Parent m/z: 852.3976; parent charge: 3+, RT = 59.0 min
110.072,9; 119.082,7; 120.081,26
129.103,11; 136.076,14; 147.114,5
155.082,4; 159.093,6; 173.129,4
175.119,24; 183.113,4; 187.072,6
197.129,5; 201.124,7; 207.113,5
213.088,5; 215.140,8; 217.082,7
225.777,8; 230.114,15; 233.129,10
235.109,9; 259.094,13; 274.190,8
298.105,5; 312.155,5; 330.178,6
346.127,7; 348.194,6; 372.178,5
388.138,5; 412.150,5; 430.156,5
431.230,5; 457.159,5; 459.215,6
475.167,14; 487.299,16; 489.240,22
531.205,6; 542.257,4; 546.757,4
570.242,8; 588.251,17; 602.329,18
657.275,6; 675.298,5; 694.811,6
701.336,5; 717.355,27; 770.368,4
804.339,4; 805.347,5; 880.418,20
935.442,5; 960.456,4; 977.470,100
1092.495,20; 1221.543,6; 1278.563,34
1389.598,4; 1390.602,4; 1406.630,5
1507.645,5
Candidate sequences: {"ISEEEISFLTQGEDPYDDNVVR": 0.99}
Modified residues: none | Chemical formula: C110H167N27O43 | Mass error: -0.1 ppm | Explained intensity: 82% | Backbone bonds with an ion: 16 of 21 | Residues the ladder does not order: I1-S2, S7-F8, L9-T10, N19-V20
Assigned peaks: 977.470 y8 | 1278.563 y11 | 717.355 y6 | 120.081 Imm-F | 175.119 y1 | 489.240 y8++ | 1092.495 y9 | 880.418 y7 | 602.329 y5 | 588.251 b5 | 487.299 y4 | 230.114 int. TQ | 136.076 Imm-Y | 475.167 int. SEEE | 259.094 int. EE | 235.109 int. SF | 274.190 y2 | 215.140 int. LT | 570.242 b5-H2O | 346.127 int. SEE | 201.124 b2 | 217.082 int. SE | 187.072 int. GE | 1221.543 y10 | 694.811 y12-H2O++ | 348.194 int. ISF | 459.215 b4 | 388.138 int. EEE | 701.336 b6 | 1406.630 y12 | 312.155 b3-H2O | 430.156 int. QGED | 372.178 int. EEI | 935.442 b8 | 207.113 int. SF-CO | 213.088 int. DP | 197.129 int. LT-H2O | 173.129 a2 | 960.456 y8-NH3 | 1390.602 y12-NH3 isotope | 546.757 y9++ | 770.368 b7-H2O | 1389.598 y12-NH3 | 183.113 b2-H2O

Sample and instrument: Enzymatic digestion was performed using trypsin. The fragmentation method was HCD.